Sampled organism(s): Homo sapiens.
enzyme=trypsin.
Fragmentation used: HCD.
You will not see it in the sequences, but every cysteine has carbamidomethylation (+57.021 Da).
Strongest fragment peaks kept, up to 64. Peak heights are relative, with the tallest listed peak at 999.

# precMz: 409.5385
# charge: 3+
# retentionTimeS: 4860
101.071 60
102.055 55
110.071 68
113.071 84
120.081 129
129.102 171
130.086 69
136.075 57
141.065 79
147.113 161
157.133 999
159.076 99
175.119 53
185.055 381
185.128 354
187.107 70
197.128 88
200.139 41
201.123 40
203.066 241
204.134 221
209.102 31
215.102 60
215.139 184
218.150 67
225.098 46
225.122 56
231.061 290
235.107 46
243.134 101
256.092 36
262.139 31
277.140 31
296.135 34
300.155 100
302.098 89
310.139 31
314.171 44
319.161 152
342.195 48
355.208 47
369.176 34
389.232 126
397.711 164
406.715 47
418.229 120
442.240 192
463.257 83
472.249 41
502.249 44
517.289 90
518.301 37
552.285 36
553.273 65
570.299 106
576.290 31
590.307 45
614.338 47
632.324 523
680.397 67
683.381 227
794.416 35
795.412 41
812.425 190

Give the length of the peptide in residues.
Number of residues: 11.

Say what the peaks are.
147.113 [y1 +K], 218.150 [y2 +A], 355.208 [y3 +H], 442.240 [y4 +S], 570.299 [y5 +Q], 683.381 [y6 +L], 342.195 [y6++], 812.425 [y7 +E], 406.715 [y7++], 463.257 [y8++ +L], 231.061 [b2 +DD], 302.098 [b3 +A], 129.102 [y1-H2O], 130.086 [y1-NH3], 200.139 [y2-H2O], 201.123 [y2-NH3], 552.285 [y5-H2O], 553.273 [y5-NH3], 277.140 [y5-NH3++], 794.416 [y7-H2O], 397.711 [y7-H2O++], 203.066 [a2], 296.135 [int(SHA)], 300.155 [int(DAL)], 314.171 [int(ALE)], 101.071 [imm. Q], 102.055 [imm. E], 110.071 [imm. H]

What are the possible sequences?
DDALELQSHAK
Chance of being right: 99%
Alternatives: none in contention

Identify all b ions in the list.
b2 and b3.

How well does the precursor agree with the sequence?
The calculated value is m/z 409.5386, and the resulting error is -0.2 ppm.